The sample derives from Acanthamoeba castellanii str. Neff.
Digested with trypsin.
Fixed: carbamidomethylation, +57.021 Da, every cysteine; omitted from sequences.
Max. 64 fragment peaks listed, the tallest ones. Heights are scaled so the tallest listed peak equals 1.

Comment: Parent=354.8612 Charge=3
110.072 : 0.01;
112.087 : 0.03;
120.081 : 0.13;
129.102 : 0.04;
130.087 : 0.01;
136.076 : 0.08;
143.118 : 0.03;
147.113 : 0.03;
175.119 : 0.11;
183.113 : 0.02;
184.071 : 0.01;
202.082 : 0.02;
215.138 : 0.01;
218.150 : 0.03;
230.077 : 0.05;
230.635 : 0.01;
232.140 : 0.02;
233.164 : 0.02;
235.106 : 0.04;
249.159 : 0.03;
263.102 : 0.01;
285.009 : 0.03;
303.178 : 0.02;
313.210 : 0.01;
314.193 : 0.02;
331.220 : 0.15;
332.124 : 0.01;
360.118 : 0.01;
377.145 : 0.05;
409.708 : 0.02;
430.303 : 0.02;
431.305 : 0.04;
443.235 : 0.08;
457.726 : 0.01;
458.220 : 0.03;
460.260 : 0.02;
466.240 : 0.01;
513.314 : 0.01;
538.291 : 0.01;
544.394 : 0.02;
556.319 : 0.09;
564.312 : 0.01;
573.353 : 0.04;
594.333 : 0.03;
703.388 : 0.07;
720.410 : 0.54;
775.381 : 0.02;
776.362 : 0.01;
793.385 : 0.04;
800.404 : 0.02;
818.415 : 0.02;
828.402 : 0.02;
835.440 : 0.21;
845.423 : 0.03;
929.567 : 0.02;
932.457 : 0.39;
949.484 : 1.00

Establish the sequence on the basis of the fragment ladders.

The precursor's neutral mass is 1061.562 Da, given m/z 354.8612 and charge 3+.

Start at 19.018 (water plus a proton) and follow the y series from the C-terminus:
y1 175.119: +156.101 = R
y2 331.220: +156.101 = R
y3 460.260: +129.040 = E
y5 720.410: +260.150 = a gap that may be F + L/I (this step gives no order)
y6 835.440: +115.030 = D
y7 949.484: +114.044 = N
Whole peptide (MH+) minus the last y ion: 113.09 = L/I

These singly charged ions give only part of the sequence: LND[260.150]ERR. Read L as L or I.

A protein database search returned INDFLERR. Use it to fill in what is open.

FL weighs 260.152, for the gap of 260.150.
Calculated mass 1061.562 Da; observed 1061.562 Da.

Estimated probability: 99%
Peak annotations:
m/z 949.48: y7
m/z 720.41: y5
m/z 932.46: y7-NH3
m/z 835.44: y6
m/z 331.22: y2
m/z 120.08: imm F
m/z 175.12: y1
m/z 556.32: y4-NH3
m/z 443.24: y3-NH3
m/z 703.39: y5-NH3
m/z 377.15: internal NDF
m/z 230.08: internal ND
m/z 235.11: internal DF-CO
m/z 112.09: imm R-NH3
m/z 818.42: y6-NH3
m/z 202.08: internal ND-CO
m/z 314.19: y2-NH3
m/z 460.26: y3
m/z 409.71: y6-NH3++
m/z 263.10: internal DF
m/z 466.24: y7-H2O++
m/z 230.64: y3++
m/z 313.21: y2-H2O